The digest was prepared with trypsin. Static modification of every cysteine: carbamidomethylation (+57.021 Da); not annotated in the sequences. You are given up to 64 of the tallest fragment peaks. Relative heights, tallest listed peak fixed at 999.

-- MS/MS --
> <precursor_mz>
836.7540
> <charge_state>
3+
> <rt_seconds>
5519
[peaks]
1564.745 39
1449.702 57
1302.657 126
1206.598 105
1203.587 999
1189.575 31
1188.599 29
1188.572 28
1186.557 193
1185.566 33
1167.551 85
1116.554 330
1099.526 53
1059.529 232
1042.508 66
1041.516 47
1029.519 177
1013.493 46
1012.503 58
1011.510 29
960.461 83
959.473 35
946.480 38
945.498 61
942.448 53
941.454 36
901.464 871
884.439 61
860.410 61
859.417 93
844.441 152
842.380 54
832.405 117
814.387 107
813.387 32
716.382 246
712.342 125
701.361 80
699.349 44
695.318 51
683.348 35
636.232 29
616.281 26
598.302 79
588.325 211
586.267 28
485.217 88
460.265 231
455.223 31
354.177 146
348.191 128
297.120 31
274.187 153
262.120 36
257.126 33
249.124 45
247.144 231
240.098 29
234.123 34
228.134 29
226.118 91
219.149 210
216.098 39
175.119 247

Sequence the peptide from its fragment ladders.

The uncharged mass of the precursor at m/z 836.7540 (3+) is 2507.240 Da.

y ladder, starting at 19.018 for water plus a proton, read from the C-terminus:
y1 175.119: +156.101 = R
y2 274.187: +99.068 = V
y3 460.265: +186.078 = W
y4 588.325: +128.060 = Q
y5 716.382: +128.057 = Q
y6 844.441: +128.059 = Q
y7 901.464: +57.023 = G
y8 1029.519: +128.055 = Q
y9 1116.554: +87.035 = S
y10 1203.587: +87.033 = S
y11 1302.657: +99.070 = V
Gap between the last y ion and the whole peptide (MH+): 1205.59 = an unresolved gap

b series, N-terminal end first, starting from the mass of a proton (1.007):
b2 247.144: +246.137 = possibly F + V (order not shown)
b3 348.191: +101.047 = T
b(n) 701.361: +353.170 = an unresolved gap
b(n) 832.405: +131.044 = M
b(n) 1059.529: +227.124 = possibly A + R, or L/I + N, or Q + V (order not shown)
b(n) 1206.598: +147.069 = F

These steps get as far as (246.137 Da)T(353.170 Da)M(227.124 Da)FVSSQGQQQWVR, leaving the gaps open.

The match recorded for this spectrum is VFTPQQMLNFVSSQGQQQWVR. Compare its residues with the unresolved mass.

VF weighs 246.137, for the gap of 246.137.
PQQ weighs 353.170, for the gap of 353.170.
LN weighs 227.127, for the gap of 227.124.
Total: 2507.238 Da calculated, 2507.240 Da from the precursor.

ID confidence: very strong, 99%
Peak identities: y1 = 175.119 | internal-SQ = 216.098 | a2 = 219.149 | internal-PQ = 226.118 | internal-LN = 228.134 | internal-NF-CO = 234.123 | b2 = 247.144 | internal-FT = 249.124 | internal-QQ = 257.126 | internal-NF = 262.120 | y2 = 274.187 | b3 = 348.191 | internal-PQQ = 354.177 | internal-TPQQ = 455.223 | y3 = 460.265 | internal-PQQM = 485.217 | y4 = 588.325 | internal-PQQML = 598.302 | b6-H2O = 683.348 | b6 = 701.361 | internal-PQQMLN = 712.342 | y5 = 716.382 | b7-H2O = 814.387 | b7 = 832.405 | y6 = 844.441 | y7-NH3 = 884.439 | y7 = 901.464 | y16-H2O(2+) = 959.473 | y8-NH3 = 1012.503 | y8 = 1029.519 | b9-H2O = 1041.516 | b9-NH3 = 1042.508 | b9 = 1059.529 | y9-NH3 = 1099.526 | y9 = 1116.554 | y10-H2O = 1185.566 | y10-NH3 = 1186.557 | b10-NH3 = 1189.575 | y10 = 1203.587 | b10 = 1206.598 | y11 = 1302.657